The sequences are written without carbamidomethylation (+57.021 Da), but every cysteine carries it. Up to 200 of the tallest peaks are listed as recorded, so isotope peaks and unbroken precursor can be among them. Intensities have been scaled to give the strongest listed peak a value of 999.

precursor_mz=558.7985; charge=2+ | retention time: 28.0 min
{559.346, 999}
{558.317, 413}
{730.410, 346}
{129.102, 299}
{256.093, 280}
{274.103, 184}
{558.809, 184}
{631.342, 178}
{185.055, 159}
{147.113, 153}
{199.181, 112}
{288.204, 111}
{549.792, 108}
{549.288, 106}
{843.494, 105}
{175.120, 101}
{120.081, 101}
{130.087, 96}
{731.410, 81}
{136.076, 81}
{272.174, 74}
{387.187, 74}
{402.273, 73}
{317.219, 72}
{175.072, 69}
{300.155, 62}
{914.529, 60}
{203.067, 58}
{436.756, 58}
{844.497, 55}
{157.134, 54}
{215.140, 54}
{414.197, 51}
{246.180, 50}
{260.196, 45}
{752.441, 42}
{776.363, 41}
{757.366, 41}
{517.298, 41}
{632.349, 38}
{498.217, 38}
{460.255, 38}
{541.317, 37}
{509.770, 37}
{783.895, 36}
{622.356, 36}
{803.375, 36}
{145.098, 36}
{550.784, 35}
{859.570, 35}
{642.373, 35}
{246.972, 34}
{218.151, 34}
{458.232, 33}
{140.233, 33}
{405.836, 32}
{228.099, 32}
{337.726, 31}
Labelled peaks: 147.113 (y1+ +K); 218.151 (y2+ +A); 402.273 (y4+ +AL); 517.298 (y5+ +D); 631.342 (y6+ +N); 730.410 (y7+ +V); 843.494 (y8+ +L); 914.529 (y9+ +A); 203.067 (b2+ +DS); 274.103 (b3+ +A); 387.187 (b4+ +L); 129.102 (y1-H2O+); 130.087 (y1-NH3+); 185.055 (b2-H2O+); 256.093 (b3-H2O+); 175.072 (a2+); 549.792 (precursor-H2O++); 300.155 (internal DAL); 414.197 (internal NDAL); 632.349 (y6+ isotope); 731.410 (y7+ isotope); 844.497 (y8+ isotope)
Candidate: DSALVNDALAK
Confidence: 99%
Chemical formula: C47H81N13O18
Monoisotopic mass: 1115.5823 Da
Precursor error: +0.2 ppm
Backbone bonds with an ion: 8 of 10
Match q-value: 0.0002
Residues whose order the peaks leave open: D1-S2, A8-L9

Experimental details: Digestion was done with trypsin. Mass spectrometer: LTQ Orbitrap Elite. Fragmentation method: HCD.